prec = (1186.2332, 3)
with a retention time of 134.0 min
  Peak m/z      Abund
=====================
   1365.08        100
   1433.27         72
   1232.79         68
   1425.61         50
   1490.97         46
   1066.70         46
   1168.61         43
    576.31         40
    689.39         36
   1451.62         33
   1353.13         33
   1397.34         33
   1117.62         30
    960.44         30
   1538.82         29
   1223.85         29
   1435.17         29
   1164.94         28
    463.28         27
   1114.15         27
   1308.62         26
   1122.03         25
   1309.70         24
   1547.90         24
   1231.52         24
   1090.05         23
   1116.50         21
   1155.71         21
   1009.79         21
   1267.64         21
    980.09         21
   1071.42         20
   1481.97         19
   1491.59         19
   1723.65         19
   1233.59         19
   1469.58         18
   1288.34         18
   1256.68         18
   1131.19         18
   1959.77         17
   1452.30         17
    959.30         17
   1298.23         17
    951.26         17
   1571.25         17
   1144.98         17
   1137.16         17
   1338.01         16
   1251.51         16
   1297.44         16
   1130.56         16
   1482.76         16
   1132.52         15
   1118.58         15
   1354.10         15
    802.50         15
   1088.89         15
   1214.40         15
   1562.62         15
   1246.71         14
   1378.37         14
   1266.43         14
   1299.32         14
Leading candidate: EAESC(+57.02)DC(+57.02)LQGFQLTHSLGGGTGSGM(+15.99)GTLLISK(+229.16) (0.65); or EAESC(+57.02)DC(+57.02)LQGFQLTHSLGGGTGSGM(+15.99)GTLLLSK(+229.16) (0.30)
The sequence fits with Ile and with Leu.
Precursor neutral mass: 3555.678 Da
Peak labels (top candidate): 463.28 y2 | 576.31 y3 | 689.39 y4 | 802.50 y5 | 960.44 y7 | 1251.51 y10 | 1308.62 y11 | 959.30 y18(2+) | 1066.70 y20(2+) | 1130.56 y21(2+) | 1232.79 y23(2+) | 1353.13 y25(2+) | 1433.27 y26(2+) | 1571.25 y28(2+) | 1297.44 b11 | 1425.61 b12 | 1378.37 b27(2+) | 1491.59 b29(2+) | 1547.90 b30(2+) | 1223.85 y23-H2O(2+) | 980.09 b17-H2O(2+) | 1538.82 b30-H2O(2+) or b13 | 1309.70 y11 M+1

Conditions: Taxonomy: Homo sapiens. Cleaved with trypsin. Note that the data were acquired on Orbitrap Fusion with CID fragmentation. Fragment masses are of low resolution, good to about 0.5 m/z.